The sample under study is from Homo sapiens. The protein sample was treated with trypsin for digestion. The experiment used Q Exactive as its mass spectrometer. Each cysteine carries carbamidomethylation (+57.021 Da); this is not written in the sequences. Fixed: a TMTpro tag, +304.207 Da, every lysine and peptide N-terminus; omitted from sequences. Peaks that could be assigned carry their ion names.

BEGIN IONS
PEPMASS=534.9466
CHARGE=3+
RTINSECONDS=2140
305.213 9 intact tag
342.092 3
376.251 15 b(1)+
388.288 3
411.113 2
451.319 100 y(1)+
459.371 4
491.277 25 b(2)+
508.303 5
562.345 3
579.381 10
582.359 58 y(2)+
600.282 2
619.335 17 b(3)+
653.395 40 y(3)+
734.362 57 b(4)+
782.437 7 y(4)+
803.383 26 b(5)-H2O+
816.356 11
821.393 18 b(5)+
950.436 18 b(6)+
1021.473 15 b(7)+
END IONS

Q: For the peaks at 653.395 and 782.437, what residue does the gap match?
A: It works out to 129.042, which fits glutamate (E) (residue mass 129.043).

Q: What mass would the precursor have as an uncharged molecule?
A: It comes to 1601.818 Da, via (m/z − 1.00728) × 3.

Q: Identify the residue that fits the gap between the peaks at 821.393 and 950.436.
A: A difference of 129.043 is observed; it matches glutamate (E), residue mass 129.043.

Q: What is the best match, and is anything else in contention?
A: ADQDSEAMK (99%)

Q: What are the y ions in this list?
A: y1, y2, y3 and y4.

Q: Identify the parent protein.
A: Talin-1 (TLN1, Q9Y490), residues 2446 to 2454.

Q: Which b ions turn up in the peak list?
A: b1, b2, b3, b4, b5, b6 and b7.